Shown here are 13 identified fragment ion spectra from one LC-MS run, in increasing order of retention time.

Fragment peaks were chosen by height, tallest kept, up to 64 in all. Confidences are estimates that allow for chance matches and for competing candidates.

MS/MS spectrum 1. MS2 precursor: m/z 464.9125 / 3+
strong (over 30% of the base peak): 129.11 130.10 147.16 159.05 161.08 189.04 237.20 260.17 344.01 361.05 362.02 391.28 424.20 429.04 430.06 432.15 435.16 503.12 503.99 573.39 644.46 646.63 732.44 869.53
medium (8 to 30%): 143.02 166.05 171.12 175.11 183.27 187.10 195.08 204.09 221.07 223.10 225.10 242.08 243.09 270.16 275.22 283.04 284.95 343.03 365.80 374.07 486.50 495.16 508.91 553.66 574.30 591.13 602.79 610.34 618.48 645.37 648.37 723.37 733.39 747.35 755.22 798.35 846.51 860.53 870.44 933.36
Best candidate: TSVVHHNDSGVLK
Probability: 99%
Calculated monoisotopic mass: 1391.7157 Da | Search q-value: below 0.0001 | Protein match: Anthranilate synthase component II trpG (trpG, I7FCA3) | Residues whose order the peaks leave open: S9-V11
Peak assignments: 147.16 (y_1), 260.17 (y_2), 503.12 (y_5), 618.48 (y_6), 732.44 (y_7), 869.53 (y_8), 435.16 (y_8^2+), 503.99 (y_9^2+), 553.66 (y_10^2+), 602.79 (y_11^2+), 646.63 (y_12^2+), 189.04 (b_2), 129.11 (y_1-18), 171.12 (b_2-18), 270.16 (b_3-18), 508.91 (b_10-18^2+), 161.08 (a_2), 733.39 (y_7 isotope), 870.44 (y_8 isotope)

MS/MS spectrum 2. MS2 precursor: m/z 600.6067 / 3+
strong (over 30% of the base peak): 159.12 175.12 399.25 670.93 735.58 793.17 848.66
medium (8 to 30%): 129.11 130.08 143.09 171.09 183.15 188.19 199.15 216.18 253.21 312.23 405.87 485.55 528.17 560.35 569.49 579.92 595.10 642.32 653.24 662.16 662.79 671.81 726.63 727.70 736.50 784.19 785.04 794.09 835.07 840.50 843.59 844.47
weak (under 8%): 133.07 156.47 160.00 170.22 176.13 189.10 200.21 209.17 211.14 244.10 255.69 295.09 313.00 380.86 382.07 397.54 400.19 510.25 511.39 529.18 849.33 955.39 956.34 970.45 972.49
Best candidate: NTDELRENWNESHR
Probability: 99%
Calculated monoisotopic mass: 1798.7983 Da | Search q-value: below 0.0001 | Protein match: Glycerol kinase (glpK, I7FVN6) | Residues whose order the peaks leave open: L5-N8
Peak assignments: 175.12 (y_1), 312.23 (y_2), 399.25 (y_3), 528.17 (y_4), 642.32 (y_5), 670.93 (y_10^2+), 735.58 (y_11^2+), 793.17 (y_12^2+), 843.59 (y_13^2+), 216.18 (b_2), 972.49 (b_8), 579.92 (b_9^2+), 295.09 (y_2-17), 510.25 (y_4-18), 199.15 (b_2-17), 955.39 (b_8-17), 188.19 (a_2), 159.12 (imm W), 400.19 (y_3 isotope), 529.18 (y_4 isotope), 956.34 (b_8-17 isotope)

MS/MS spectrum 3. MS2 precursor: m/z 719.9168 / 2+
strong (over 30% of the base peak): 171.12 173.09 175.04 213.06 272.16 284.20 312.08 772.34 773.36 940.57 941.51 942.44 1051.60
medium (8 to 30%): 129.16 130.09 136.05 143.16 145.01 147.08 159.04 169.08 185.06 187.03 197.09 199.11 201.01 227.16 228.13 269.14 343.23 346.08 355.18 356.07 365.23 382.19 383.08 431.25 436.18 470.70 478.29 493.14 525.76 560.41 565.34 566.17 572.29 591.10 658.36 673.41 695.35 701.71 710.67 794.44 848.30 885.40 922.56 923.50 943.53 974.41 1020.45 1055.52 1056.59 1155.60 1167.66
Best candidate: TAVVQPGLLNAEVK
Probability: 90%
Calculated monoisotopic mass: 1437.8191 Da | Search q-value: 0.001 | Protein match: Glycolate oxidase FAD-linked subunit (MSMEI_4909, I7FRG0) | Residues whose order the peaks leave open: T1-A2, V4-Q5, P6-L8, N10-V13
Peak assignments: 147.08 (y_1), 560.41 (y_5), 673.41 (y_6), 940.57 (y_9), 1167.66 (y_11), 173.09 (b_2), 272.16 (b_3), 129.16 (y_1-18), 130.09 (y_1-17), 922.56 (y_9-18), 923.50 (y_9-17), 1051.60 (y_10-17), 343.23 (a_4), 941.51 (y_9 isotope)

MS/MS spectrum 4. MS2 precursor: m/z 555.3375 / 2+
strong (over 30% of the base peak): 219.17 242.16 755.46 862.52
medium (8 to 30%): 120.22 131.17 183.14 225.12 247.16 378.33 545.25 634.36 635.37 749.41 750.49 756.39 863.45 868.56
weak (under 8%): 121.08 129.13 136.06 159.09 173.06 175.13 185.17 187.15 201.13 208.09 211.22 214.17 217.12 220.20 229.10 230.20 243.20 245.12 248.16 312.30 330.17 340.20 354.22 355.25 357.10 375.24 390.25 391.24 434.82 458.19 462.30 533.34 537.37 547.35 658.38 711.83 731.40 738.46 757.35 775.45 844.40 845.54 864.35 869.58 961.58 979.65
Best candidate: LQIPISSPVR
Probability: 99%
Calculated monoisotopic mass: 1108.6604 Da | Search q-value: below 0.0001 | Protein match: mannose-6-phosphate isomerase (manA, I7G517) | Residues whose order the peaks leave open: L1-Q2, S7-V9
Peak assignments: 175.13 (y_1), 458.19 (y_4), 545.25 (y_5), 658.38 (y_6), 755.46 (y_7), 378.33 (y_7^2+), 868.56 (y_8), 434.82 (y_8^2+), 242.16 (b_2), 355.25 (b_3), 354.22 (y_3-17), 738.46 (y_7-17), 979.65 (y_9-17), 225.12 (b_2-17), 547.35 (b_5-18), 634.36 (b_6-18), 214.17 (a_2), 537.37 (a_5), 756.39 (y_7 isotope), 869.58 (y_8 isotope)

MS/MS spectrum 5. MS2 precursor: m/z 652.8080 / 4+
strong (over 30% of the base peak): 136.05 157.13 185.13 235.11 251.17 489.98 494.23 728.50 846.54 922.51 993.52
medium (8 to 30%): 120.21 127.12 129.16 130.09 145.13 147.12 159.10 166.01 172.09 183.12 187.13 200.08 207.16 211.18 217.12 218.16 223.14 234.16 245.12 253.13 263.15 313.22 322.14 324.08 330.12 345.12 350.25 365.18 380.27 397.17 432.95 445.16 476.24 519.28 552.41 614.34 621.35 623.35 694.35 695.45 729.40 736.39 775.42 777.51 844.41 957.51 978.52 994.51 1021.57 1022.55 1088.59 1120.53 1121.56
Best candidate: LHPHPPQGNPLGEDFDYAEEFAK
Probability: 90%
Calculated monoisotopic mass: 2607.2030 Da | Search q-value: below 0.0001 | Protein match: Catalase-peroxidase 2 (katG2, A0QXX7) | Residues whose order the peaks leave open: L1-H2, P3-G8, P10-Y17
Peak assignments: 147.12 (y_1), 218.16 (y_2), 365.18 (y_3), 183.12 (y_3^2+), 494.23 (y_4), 694.35 (y_6), 251.17 (b_2), 432.95 (b_8^2+), 978.52 (b_9), 489.98 (b_9^2+), 993.52 (b_18^2+), 129.16 (y_1-18), 200.08 (y_2-18), 476.24 (y_4-18), 330.12 (b_3-18), 846.54 (b_8-18), 614.34 (b_12-18^2+), 736.39 (b_14-18^2+), 223.14 (a_2), 623.35 (y_5 or b_12^2+), 120.21 (imm F), 136.05 (imm Y)

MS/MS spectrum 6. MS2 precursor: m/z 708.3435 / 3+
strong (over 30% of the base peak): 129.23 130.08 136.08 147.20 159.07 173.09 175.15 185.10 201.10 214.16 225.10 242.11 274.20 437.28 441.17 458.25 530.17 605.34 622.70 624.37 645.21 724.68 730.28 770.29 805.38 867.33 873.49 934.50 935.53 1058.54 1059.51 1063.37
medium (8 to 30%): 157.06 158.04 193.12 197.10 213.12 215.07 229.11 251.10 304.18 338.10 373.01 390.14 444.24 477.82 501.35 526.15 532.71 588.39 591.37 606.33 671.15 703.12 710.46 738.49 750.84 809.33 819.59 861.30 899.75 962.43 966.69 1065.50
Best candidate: QLIGFAAGNGMTTMFGHDVR
Probability: 90%
Calculated monoisotopic mass: 2122.0088 Da | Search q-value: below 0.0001 | Protein match: Probable malate:quinone oxidoreductase (mqo, A0QVL2) | Residues whose order the peaks leave open: Q1-L2, I3-M11, F15-G16, H17-D18
Peak assignments: 175.15 (y_1), 274.20 (y_2), 526.15 (y_4), 730.28 (y_6), 861.30 (y_7), 962.43 (y_8), 1063.37 (y_9), 242.11 (b_2), 157.06 (y_1-18), 158.04 (y_1-17), 738.49 (y_14-18^2+), 338.10 (b_3-17), 214.16 (a_2)

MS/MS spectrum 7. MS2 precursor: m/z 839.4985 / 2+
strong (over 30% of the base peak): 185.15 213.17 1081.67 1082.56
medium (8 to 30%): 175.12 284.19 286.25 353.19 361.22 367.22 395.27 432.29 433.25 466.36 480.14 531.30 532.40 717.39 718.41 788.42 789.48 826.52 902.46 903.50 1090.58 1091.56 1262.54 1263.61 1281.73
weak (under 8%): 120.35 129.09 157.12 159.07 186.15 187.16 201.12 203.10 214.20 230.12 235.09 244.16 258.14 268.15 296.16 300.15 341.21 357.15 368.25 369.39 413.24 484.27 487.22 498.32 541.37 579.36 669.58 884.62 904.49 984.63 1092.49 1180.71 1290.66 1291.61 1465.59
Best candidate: LVAITVPGTPIEQALR
Probability: 99%
Calculated monoisotopic mass: 1676.9825 Da | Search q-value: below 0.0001 | Protein match: Glycerate kinase (MSMEG_2528, A0QVC7) | Residues whose order the peaks leave open: L1-V2, G8-T9, P10-E12, Q13-L15
Peak assignments: 175.12 (y_1), 487.22 (y_4), 826.52 (y_7), 984.63 (y_9), 1081.67 (y_10), 541.37 (y_10^2+), 1180.71 (y_11), 1281.73 (y_12), 213.17 (b_2), 284.19 (b_3), 498.32 (b_5), 157.12 (y_1-18), 341.21 (y_3-18), 579.36 (b_6-18), 185.15 (a_2), 369.39 (a_4), 1082.56 (y_10 isotope)

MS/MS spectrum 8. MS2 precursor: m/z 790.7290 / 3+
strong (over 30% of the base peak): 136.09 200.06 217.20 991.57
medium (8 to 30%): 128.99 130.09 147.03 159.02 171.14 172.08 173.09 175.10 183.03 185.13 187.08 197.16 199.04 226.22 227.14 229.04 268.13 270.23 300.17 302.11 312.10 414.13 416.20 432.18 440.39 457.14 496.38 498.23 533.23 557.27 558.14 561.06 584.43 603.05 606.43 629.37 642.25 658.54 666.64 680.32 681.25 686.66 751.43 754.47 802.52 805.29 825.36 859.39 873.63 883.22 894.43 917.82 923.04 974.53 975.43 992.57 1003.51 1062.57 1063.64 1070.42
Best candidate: AQLGGDLNGGYYVAPTIFTGNNK
Probability: 90%
Calculated monoisotopic mass: 2369.1652 Da | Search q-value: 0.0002 | Residues whose order the peaks leave open: A1-Q2, L3-V13, T16-I17, G20-N22
Peak assignments: 147.03 (y_1), 432.18 (y_4), 533.23 (y_5), 680.32 (y_6), 894.43 (y_8), 991.57 (y_9), 496.38 (y_9^2+), 1062.57 (y_10), 200.06 (b_2), 414.13 (y_4-18), 183.03 (b_2-17), 172.08 (a_2), 136.09 (imm Y), 681.25 (y_6 isotope), 992.57 (y_9 isotope)

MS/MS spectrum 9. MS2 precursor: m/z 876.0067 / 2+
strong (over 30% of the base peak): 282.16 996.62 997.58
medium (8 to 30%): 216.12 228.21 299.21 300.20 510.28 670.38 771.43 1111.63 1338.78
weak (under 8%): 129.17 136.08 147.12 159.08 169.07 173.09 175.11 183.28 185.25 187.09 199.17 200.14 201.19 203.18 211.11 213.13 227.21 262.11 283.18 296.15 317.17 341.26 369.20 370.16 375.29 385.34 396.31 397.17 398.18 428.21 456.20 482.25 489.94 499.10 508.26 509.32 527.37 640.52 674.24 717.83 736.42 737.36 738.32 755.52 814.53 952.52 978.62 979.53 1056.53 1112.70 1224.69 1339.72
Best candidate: VSLINLDPQTPVVISR
Probability: 99%
Calculated monoisotopic mass: 1749.9989 Da | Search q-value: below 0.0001 | Protein match: Deoxyuridine 5'-triphosphate nucleotidohydrolase (dut, A0QW08) | Residues whose order the peaks leave open: V1-S2, P8-Q9, P11-V13
Peak assignments: 175.11 (y_1), 262.11 (y_2), 375.29 (y_3), 670.38 (y_6), 771.43 (y_7), 996.62 (y_9), 1111.63 (y_10), 1224.69 (y_11), 1338.78 (y_12), 187.09 (b_2), 300.20 (b_3), 527.37 (b_5), 640.52 (b_6), 755.52 (b_7), 978.62 (y_9-18), 169.07 (b_2-18), 282.16 (b_3-18), 509.32 (b_5-18), 510.28 (b_5-17), 737.36 (b_7-18), 159.08 (a_2), 385.34 (a_4), 952.52 (a_9), 997.58 (y_9 isotope), 1112.70 (y_10 isotope), 1339.72 (y_12 isotope)

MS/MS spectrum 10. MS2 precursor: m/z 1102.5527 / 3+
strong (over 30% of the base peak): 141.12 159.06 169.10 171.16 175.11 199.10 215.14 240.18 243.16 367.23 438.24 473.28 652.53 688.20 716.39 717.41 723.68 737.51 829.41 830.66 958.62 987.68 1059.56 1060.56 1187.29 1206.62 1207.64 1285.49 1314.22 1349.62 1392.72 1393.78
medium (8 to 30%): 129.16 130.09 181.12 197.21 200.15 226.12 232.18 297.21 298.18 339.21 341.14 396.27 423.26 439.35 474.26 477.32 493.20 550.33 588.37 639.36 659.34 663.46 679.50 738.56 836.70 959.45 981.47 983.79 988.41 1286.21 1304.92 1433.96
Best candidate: ELPTPAAGPVGITATHDDAVWFTEIGADQLGR
Probability: 90%
Calculated monoisotopic mass: 3304.6364 Da | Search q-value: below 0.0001 | Protein match: Virginiamycin B lyase (vgb, A0R1Y1) | Residues whose order the peaks leave open: E1-L2, P3-A6, A7-G8, P9-V10, G11-V20, Q29-L30
Peak assignments: 175.11 (y_1), 232.18 (y_2), 473.28 (y_4), 588.37 (y_5), 659.34 (y_6), 716.39 (y_7), 829.41 (y_8), 958.62 (y_9), 1059.56 (y_10), 1206.62 (y_11), 1392.72 (y_12), 1187.29 (y_22^2+), 1285.49 (y_24^2+), 1349.62 (y_26^2+), 243.16 (b_2), 737.51 (b_8), 226.12 (b_2-17), 423.26 (b_4-18), 215.14 (a_2), 159.06 (imm W), 474.26 (y_4 isotope), 717.41 (y_7 isotope), 738.56 (b_8 isotope), 959.45 (y_9 isotope), 1060.56 (y_10 isotope), 1207.64 (y_11 isotope), 1393.78 (y_12 isotope)

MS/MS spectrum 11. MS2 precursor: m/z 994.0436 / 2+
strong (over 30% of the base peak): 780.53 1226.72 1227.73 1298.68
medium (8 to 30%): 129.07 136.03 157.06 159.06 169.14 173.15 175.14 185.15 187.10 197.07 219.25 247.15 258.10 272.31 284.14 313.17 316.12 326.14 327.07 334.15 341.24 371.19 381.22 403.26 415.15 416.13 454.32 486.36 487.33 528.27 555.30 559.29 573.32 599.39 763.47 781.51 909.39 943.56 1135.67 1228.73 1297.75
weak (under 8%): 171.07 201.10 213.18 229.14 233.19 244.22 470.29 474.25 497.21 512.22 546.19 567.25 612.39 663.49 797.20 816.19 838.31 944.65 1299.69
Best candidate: LGSSVFVAPWYPPVQLAR
Probability: 90%
Calculated monoisotopic mass: 1986.0727 Da | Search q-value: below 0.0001 | Residues whose order the peaks leave open: L1-G2, S4-V7, P9-W10, P12-V14, Q15-A17
Peak assignments: 175.14 (y_1), 487.33 (y_4), 780.53 (y_7), 943.56 (y_8), 1226.72 (y_10), 1297.75 (y_11), 171.07 (b_2), 258.10 (b_3), 157.06 (y_1-18), 229.14 (y_2-17), 341.24 (y_3-18), 470.29 (y_4-17), 763.47 (y_7-17), 573.32 (b_6-18), 136.03 (imm Y), 159.06 (imm W), 781.51 (y_7 isotope), 944.65 (y_8 isotope), 1227.73 (y_10 isotope)

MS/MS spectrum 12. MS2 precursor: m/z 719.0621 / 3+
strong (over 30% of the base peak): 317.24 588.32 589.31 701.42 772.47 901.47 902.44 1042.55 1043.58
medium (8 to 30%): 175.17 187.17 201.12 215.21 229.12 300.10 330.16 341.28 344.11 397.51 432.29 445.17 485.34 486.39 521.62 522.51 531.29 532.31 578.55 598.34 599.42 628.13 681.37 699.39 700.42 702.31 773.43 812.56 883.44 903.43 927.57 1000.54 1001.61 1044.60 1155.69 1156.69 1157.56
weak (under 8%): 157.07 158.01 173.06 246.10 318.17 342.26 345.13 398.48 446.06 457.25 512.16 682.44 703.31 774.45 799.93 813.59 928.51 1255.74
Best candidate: RAGTVITLDDLVEAIGVDAAR
Probability: 99%
Calculated monoisotopic mass: 2154.1644 Da | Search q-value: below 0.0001 | Protein match: Arginine--tRNA ligase (argS, Q9X5M0) | Residues whose order the peaks leave open: R1-V5
Peak assignments: 175.17 (y_1), 246.10 (y_2), 317.24 (y_3), 432.29 (y_4), 531.29 (y_5), 588.32 (y_6), 701.42 (y_7), 772.47 (y_8), 901.47 (y_9), 1000.54 (y_10), 485.34 (b_5), 598.34 (b_6), 699.39 (b_7), 812.56 (b_8), 927.57 (b_9), 1042.55 (b_10), 521.62 (b_10^2+), 1155.69 (b_11), 578.55 (b_11^2+), 628.13 (b_12^2+), 157.07 (y_1-18), 229.12 (y_2-17), 883.44 (y_9-18), 681.37 (b_7-18), 457.25 (a_5), 300.10 (y_3-17 or b_6^2+), 532.31 (y_5 isotope), 589.31 (y_6 isotope), 599.42 (b_6 isotope), 702.31 (y_7 isotope), 813.59 (b_8 isotope), 928.51 (b_9 isotope)

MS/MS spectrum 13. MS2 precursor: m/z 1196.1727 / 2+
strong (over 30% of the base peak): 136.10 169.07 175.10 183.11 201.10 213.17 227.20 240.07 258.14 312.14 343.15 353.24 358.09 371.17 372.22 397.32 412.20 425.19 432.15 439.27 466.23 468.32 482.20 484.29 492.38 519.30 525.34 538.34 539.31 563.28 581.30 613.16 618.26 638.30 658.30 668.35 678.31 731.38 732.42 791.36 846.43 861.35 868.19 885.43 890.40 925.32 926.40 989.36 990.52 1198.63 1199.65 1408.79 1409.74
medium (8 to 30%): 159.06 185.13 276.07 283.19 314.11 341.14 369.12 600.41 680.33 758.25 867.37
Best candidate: GSLLLEDVGVPLPALADLVSGVEK
Probability: 99%
Calculated monoisotopic mass: 2390.3308 Da | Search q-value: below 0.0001 | Protein match: Glycolate oxidase FAD-linked subunit (MSMEI_4909, I7FRG0) | Residues whose order the peaks leave open: G1-L3, E6-V10, P11-L12, P13-A16, G21-V22, E23-K24
Peak assignments: 276.07 (y_2), 432.15 (y_4), 519.30 (y_5), 618.26 (y_6), 731.38 (y_7), 846.43 (y_8), 1198.63 (y_12), 1408.79 (y_14), 258.14 (b_3), 371.17 (b_4), 484.29 (b_5), 240.07 (b_3-18), 353.24 (b_4-18), 466.23 (b_5-18), 867.37 (b_9-17), 1199.65 (y_12 isotope)

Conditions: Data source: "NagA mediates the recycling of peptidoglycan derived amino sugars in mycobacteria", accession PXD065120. Organism: Mycolicibacterium smegmatis. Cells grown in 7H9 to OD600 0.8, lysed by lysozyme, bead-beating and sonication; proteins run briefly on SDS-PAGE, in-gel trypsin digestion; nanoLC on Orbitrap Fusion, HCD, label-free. Sample conditions: material: whole cells; medium: Middlebrook 7H9; time: mid-exponential phase (OD600 0.8); genotype: nagA deletion mutant. The digesting enzyme was trypsin. The measurements were made on Orbitrap Fusion. Fragments were measured at unit resolution, so match them within 0.5 m/z.